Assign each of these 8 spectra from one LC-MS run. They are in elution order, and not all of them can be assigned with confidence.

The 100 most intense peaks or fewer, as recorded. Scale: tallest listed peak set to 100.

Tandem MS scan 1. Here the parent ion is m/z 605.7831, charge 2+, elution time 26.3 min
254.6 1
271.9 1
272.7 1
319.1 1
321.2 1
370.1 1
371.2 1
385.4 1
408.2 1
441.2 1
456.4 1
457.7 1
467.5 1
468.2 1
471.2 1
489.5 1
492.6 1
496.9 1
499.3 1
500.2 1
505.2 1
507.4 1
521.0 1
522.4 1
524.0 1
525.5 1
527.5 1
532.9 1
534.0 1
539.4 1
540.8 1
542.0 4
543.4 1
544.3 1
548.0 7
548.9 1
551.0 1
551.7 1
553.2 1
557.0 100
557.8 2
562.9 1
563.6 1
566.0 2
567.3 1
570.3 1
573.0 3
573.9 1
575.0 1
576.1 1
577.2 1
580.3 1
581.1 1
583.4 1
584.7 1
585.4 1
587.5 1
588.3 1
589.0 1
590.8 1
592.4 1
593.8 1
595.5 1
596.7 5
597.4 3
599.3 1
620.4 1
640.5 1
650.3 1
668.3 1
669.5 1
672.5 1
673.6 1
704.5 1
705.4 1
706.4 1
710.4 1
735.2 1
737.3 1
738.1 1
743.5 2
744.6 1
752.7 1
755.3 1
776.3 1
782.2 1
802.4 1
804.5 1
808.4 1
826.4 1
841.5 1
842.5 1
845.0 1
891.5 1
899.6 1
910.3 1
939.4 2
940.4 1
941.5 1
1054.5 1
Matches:
1. RGSS[Phospho]AESALPR (50%)
2. RGS[Phospho]SAESALPR (35%)
Positional isomers that this scan does not fully resolve.
Assignments, assuming the first: 557.0: p-H3PO4++ | 596.7: p-H2O++

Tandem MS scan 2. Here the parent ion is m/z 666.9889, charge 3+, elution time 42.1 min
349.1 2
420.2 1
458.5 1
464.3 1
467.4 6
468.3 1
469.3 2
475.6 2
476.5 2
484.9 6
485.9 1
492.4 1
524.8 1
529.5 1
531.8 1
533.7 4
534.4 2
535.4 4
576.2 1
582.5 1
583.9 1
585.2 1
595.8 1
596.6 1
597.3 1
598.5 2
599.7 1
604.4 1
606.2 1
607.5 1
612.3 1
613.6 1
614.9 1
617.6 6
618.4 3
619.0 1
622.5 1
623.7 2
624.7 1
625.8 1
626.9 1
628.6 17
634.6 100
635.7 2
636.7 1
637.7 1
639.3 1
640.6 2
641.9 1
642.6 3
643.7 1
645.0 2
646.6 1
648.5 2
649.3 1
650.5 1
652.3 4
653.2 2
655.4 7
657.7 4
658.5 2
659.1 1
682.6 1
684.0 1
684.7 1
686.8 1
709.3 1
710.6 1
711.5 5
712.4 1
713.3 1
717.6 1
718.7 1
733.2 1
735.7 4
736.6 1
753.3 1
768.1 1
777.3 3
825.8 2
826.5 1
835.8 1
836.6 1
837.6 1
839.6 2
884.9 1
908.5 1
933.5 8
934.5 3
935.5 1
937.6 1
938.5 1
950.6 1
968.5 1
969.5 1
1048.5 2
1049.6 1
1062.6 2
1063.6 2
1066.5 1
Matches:
1. LSRGDS[Phospho]LKEPTSIADSSR (95%)
Chemical formula: C78H136N25O34P
Theoretical neutral mass: 1997.9419 Da
Intensity explained: 50%
Assignments: 467.4: y9++ | 484.9: b9-H3PO4++ | 535.4: y5 | 634.6: p-H3PO4+++ | 648.5: y6 | 649.3: y6 iso1 | 652.3: y12++ | 711.5: b7-H3PO4 | 712.4: b7-H3PO4 iso1 | 777.3: b15-H3PO4++ | 933.5: y9 | 1062.6: y10 | 1063.6: y10 iso1

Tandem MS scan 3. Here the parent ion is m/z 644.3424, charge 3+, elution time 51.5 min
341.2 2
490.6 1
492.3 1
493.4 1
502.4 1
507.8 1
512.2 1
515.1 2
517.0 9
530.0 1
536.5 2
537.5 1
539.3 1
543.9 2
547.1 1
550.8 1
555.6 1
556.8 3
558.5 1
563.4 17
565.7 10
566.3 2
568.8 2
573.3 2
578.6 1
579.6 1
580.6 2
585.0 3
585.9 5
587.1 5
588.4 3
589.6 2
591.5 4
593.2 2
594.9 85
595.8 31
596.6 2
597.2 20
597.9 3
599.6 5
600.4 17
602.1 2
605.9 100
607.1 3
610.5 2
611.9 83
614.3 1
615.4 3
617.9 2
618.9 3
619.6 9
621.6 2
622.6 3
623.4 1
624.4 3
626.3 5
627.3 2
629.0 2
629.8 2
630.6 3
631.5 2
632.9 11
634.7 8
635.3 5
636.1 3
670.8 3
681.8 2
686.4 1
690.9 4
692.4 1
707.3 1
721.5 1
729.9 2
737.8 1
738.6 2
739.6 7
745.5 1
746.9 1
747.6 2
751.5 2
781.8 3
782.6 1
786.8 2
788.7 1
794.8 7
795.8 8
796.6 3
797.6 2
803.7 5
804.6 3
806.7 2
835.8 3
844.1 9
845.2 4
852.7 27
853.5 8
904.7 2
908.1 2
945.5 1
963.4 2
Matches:
1. VQLLHSQNTS[Phospho]LINQKK (45%)
2. VQLLHSQNT[Phospho]SLINQKK (35%)
3. VQLLHS[Phospho]QNTSLINQKK (15%)
Positional isomers that this scan does not fully resolve.
Assignments, assuming the first: 563.4: y9++ or a5 | 573.3: b5-H2O | 591.5: b5 | 594.9: b10++ | 611.9: p-H3PO4+++ | 795.8: y13++ | 844.1: b15-H3PO4++ or y14-NH3++ | 852.7: y14++

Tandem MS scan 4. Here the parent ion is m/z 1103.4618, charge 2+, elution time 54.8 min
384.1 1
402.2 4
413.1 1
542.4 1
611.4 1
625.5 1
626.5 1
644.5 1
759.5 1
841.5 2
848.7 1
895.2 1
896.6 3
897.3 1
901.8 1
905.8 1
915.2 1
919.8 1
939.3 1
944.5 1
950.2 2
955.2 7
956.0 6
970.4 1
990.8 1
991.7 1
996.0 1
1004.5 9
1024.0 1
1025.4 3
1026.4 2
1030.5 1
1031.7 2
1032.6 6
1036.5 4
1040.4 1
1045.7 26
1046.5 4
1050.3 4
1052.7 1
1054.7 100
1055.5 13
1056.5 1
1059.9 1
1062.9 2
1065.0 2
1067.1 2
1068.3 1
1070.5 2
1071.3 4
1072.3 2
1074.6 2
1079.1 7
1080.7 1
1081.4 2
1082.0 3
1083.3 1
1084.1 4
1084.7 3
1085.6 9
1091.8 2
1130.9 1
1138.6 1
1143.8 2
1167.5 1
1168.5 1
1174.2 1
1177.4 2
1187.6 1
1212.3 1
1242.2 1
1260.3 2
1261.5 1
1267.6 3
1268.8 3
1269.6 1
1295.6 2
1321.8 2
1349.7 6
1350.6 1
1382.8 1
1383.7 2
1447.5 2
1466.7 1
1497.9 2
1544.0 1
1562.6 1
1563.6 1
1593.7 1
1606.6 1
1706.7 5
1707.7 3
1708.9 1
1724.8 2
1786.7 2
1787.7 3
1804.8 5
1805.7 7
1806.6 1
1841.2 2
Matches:
1. TPVDES[Phospho]DDEIEHDEIPTGK (99%)
Chemical formula: C88H137N22O42P
Theoretical neutral mass: 2204.8998 Da
Intensity explained: 47%
Assignments: 402.2: y4 | 841.5: b8-H3PO4 | 896.6: y8 | 970.4: b9-H3PO4 | 1004.5: y17++ | 1025.4: y9 | 1026.4: y9 iso1 | 1050.3: b9-H2O | 1054.7: p-H3PO4++ | 1267.6: y11 | 1268.8: y11 iso1 | 1349.7: b12-H3PO4 | 1350.6: b12-H3PO4 iso1 | 1706.7: b15-H3PO4 | 1707.7: b15-H3PO4 iso1 | 1787.7: b15-NH3 | 1804.8: b15 | 1805.7: b15 iso1

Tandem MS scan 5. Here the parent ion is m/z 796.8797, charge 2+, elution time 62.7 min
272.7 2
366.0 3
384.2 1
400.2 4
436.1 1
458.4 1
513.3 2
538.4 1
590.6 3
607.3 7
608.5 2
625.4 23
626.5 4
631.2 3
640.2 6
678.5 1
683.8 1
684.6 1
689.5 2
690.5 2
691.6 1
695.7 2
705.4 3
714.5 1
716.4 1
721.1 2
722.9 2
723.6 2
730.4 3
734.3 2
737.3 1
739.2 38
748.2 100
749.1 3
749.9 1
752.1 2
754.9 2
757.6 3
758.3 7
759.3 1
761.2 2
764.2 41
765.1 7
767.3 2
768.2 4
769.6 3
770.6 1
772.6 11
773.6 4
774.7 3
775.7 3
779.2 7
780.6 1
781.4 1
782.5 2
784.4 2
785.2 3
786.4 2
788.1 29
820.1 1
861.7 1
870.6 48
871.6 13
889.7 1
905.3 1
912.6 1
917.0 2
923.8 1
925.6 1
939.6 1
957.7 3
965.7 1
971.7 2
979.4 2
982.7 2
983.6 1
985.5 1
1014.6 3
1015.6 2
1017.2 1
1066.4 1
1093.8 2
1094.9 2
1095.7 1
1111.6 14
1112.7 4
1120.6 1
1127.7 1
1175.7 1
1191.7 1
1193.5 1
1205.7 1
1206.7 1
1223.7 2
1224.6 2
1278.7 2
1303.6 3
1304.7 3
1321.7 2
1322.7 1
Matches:
1. AGSVS[Phospho]PGSPPYLQPR (98%)
Chemical formula: C67H106N19O24P
Theoretical neutral mass: 1591.7396 Da
Intensity explained: 51%
Assignments: 400.2: y3 | 625.4: b8-H3PO4 | 626.5: b8-H3PO4 iso1 | 705.4: b8-H2O | 748.2: p-H3PO4++ | 788.1: p-H2O++ | 870.6: y7 | 871.6: y7 iso1 | 957.7: y8 | 1014.6: y9 | 1015.6: y9 iso1 | 1093.8: y10-H2O | 1111.6: y10 | 1112.7: y10 iso1 | 1223.7: b13-H3PO4 | 1224.6: b13-H3PO4 iso1 | 1278.7: y11 | 1303.6: b13-H2O | 1304.7: b13-NH3

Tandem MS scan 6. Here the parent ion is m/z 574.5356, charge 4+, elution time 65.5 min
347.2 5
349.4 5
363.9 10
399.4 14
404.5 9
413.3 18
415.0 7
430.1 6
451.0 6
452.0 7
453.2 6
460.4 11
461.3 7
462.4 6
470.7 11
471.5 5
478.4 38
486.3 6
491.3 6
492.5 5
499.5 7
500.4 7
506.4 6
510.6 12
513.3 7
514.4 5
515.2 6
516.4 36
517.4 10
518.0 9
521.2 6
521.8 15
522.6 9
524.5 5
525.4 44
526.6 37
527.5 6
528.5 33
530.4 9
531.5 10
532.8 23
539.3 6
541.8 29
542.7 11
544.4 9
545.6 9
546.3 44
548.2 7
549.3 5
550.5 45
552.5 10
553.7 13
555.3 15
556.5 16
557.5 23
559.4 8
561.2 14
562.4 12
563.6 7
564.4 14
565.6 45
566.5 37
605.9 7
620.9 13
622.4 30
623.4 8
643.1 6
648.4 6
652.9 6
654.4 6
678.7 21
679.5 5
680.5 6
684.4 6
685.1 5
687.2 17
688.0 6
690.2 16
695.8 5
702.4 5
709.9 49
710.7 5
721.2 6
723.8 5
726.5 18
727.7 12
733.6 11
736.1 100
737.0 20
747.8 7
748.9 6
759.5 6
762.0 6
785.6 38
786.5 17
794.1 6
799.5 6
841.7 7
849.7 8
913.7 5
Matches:
1. VKLEQQVDDLEGS[Phospho]LEQEKK (98%)
Chemical formula: C94H160N25O39P
Theoretical neutral mass: 2294.1043 Da
Intensity explained: 25%
Assignments: 363.9: b6++ | 413.3: b7++ | 470.7: b8++ | 528.5: b9++ | 550.5: p-H3PO4++++ | 564.4: y9++ | 620.9: y10++ | 678.7: y11++ | 690.2: y17+++ | 726.5: b6 | 736.1: y12++ | 785.6: y13++

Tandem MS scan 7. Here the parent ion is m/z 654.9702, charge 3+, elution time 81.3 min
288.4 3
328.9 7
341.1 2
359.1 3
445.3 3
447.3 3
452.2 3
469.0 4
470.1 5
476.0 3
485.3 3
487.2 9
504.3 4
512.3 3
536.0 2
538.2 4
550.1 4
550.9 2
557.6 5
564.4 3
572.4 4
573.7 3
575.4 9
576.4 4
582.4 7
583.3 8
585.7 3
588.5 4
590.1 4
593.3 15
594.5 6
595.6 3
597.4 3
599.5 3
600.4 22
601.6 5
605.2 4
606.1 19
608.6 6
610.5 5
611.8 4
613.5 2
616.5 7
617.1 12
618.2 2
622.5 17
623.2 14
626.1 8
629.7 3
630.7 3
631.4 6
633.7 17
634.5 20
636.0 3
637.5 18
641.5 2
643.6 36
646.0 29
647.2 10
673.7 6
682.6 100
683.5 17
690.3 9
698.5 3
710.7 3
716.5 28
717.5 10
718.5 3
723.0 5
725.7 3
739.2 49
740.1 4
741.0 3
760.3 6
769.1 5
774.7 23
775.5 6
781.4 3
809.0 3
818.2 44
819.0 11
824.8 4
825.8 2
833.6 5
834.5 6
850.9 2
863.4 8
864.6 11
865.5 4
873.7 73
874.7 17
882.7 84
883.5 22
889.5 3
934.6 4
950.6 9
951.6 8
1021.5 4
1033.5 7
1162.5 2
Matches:
1. AQESALPS[Phospho]PIAFADGGHSK (95%)
2. AQESALPSPIAFADGGHS[Phospho]K (5%)
Positional isomers that this scan does not fully resolve.
Chemical formula: C82H128N23O31P
Theoretical neutral mass: 1961.8884 Da
Intensity explained: 44%
Assignments, assuming the first: 485.3: y5 | 487.2: b5 | 600.4: y6 or b6 | 622.5: p-H3PO4+++ | 633.7: b13-H3PO4++ or y13-H3PO4++ | 682.6: y13++ or b13++ | 690.3: y14-H3PO4++ | 739.2: y14++ | 774.7: y15++ | 818.2: y16++ | 864.6: b8 | 873.7: y17-H2O++ | 882.7: y17++ | 889.5: y9

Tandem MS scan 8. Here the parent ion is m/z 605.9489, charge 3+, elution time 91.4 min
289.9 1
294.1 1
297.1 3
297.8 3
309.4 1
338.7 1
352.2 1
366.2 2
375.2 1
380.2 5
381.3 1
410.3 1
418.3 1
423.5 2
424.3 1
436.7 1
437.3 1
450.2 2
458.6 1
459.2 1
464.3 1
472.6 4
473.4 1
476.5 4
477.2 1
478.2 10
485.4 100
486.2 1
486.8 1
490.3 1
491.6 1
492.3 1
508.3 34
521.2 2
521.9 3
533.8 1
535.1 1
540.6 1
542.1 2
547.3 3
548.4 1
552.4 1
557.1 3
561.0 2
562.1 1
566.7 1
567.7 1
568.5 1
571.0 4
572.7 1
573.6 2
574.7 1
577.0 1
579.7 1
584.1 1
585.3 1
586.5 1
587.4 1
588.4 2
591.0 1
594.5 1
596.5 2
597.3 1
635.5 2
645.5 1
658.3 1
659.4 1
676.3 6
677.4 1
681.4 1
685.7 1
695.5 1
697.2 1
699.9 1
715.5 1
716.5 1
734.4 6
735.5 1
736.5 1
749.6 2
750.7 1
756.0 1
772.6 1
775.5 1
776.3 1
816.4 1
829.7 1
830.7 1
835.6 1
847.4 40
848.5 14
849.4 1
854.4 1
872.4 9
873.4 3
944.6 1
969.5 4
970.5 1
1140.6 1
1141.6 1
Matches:
1. KGS[Phospho]FSFLPPVEEENR (65%)
2. KGSFS[Phospho]FLPPVEEENR (35%)
Positional isomers that this scan does not fully resolve.
Assignments, assuming the first: 485.4: y8++ | 521.9: b10-H3PO4++ | 547.3: y4 | 548.4: y4 iso1 | 571.0: b10++ | 676.3: y5 | 677.4: y5 iso1 | 734.4: b6 | 735.5: b6 iso1 | 749.6: b7-H3PO4 | 750.7: b7-H3PO4 iso1 | 847.4: b7 | 848.5: b7 iso1 | 872.4: y7 | 873.4: y7 iso1 | 969.5: y8 | 970.5: y8 iso1

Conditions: The sample was sourced from Mus musculus. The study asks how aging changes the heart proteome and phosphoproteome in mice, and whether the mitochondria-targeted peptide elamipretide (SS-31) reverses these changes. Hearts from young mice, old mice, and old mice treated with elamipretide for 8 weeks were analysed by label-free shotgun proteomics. Sample details: material: heart; extract: phosphopeptide enrichment (Fe-IMAC); method: LTQ Orbitrap Velos, CID ion trap MS/MS. Cleavage enzyme: trypsin. Peptide fragmentation: CID. Fragment masses are of low resolution, good to about 0.5 m/z.